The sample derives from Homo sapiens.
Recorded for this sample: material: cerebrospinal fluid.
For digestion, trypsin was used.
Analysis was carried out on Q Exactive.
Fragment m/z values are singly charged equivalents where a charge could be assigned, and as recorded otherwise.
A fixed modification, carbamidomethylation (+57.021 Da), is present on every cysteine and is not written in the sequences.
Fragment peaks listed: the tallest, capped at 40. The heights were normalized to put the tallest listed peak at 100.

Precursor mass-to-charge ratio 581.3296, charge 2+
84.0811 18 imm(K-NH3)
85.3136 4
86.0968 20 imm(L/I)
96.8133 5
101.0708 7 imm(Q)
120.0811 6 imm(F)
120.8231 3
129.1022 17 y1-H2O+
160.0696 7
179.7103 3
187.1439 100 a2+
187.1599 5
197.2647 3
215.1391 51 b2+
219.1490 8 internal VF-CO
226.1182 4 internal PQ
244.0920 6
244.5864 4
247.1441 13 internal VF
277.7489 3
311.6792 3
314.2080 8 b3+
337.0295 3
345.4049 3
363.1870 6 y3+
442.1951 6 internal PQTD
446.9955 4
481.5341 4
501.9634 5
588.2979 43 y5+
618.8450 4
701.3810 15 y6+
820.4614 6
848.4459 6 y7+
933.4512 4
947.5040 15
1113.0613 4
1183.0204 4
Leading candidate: TIVFLPQTDK [confident]
Mods: none; Theoretical neutral mass: 1160.6441 Da; Explained intensity: 77%; Cleavages seen: 5 of 9; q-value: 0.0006; Source protein: Prostaglandin-H2 D-isomerase (PTGDS, P41222); Residues: 176-185; Species: Homo sapiens; Measured neutral mass: 1160.645 Da; Order taken from the database: T1-I2, P6-Q7, T8-K10